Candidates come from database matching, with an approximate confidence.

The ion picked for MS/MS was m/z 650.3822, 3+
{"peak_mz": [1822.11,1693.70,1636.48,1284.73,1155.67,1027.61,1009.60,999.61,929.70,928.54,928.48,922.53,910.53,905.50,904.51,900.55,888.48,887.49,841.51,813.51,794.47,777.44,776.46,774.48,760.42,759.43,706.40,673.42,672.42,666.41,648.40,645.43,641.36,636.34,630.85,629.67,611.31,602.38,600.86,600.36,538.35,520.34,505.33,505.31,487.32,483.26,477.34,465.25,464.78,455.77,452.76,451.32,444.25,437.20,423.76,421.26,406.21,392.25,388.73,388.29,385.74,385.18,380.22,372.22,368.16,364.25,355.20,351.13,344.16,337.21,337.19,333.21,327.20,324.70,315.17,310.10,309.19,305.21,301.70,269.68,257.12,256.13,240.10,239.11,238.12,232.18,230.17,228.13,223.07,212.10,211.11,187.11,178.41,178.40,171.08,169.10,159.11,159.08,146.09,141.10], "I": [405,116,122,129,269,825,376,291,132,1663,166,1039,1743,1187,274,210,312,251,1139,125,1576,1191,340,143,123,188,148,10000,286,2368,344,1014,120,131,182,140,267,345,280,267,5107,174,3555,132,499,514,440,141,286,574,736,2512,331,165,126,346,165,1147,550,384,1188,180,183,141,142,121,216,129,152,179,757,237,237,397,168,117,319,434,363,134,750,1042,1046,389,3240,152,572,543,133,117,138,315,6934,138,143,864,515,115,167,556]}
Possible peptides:
* (+304.21)-SLPAPASVQQQSK(+304.21) (99%)
Modifications: a TMTpro tag on the N-terminus and a TMTpro tag on K13
Elemental formula: C73[13C]14H147N19[15N]4O26
Error: +0.5 ppm
Intensity explained: 73%
Bond coverage: 11 of 12
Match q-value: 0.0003
Precursor neutral mass: 1948.125 Da
Residues whose order the peaks leave open: P5-A6
What each peak is: 141.10 (internal PA-CO), 159.08 (internal AS), 159.11 (internal SV-CO), 169.10 (internal PA), 187.11 (internal SV), 228.13 (internal VQ), 238.12 (internal PAS-H2O), 256.13 (internal PAS), 257.12 (internal QQ), 269.68 (y_2²⁺), 305.21 (tag ion), 315.17 (internal SVQ), 324.70 (y_3-H2O²⁺), 337.19 (internal PAPA), 344.16 (internal QQS), 355.20 (internal PASV), 364.25 (a_1), 385.18 (internal QQQ), 388.73 (y_4-H2O²⁺), 392.25 (b_1), 451.32 (y_1), 452.76 (y_5-H2O²⁺), 477.34 (a_2), 483.26 (internal PASVQ), 487.32 (b_2-H2O), 505.33 (b_2), 520.34 (y_2-H2O), 538.35 (y_2), 602.38 (b_3), 611.31 (internal PASVQQ), 645.43 (a_4), 648.40 (y_3-H2O), 666.41 (y_3), 673.42 (b_4), 776.46 (y_4-H2O), 777.44 (y_4-NH3), 794.47 (y_4), 813.51 (a_6), 841.51 (b_6), 900.55 (a_7), 904.51 (y_5-H2O), 905.50 (y_5-NH3), 910.53 (b_7-H2O), 922.53 (y_5), 928.54 (b_7), 999.61 (a_8), 1009.60 (b_8-H2O), 1027.61 (b_8), 1155.67 (b_9)

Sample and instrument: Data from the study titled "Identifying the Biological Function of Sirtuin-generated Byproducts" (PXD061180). The sample analysed here came from Homo sapiens. Sample conditions: strain: HCT116; material: cell lysate; extract: soluble fraction after 48-58 °C heat gradient; multiplexed treatments: water control, O-acetyl-ADP-ribose, ADP-ribose, nicotinamide, NAD, AMP (1 mM each). Protease for the digest: trypsin. Instrument = Orbitrap Fusion Lumos; fragmentation = HCD.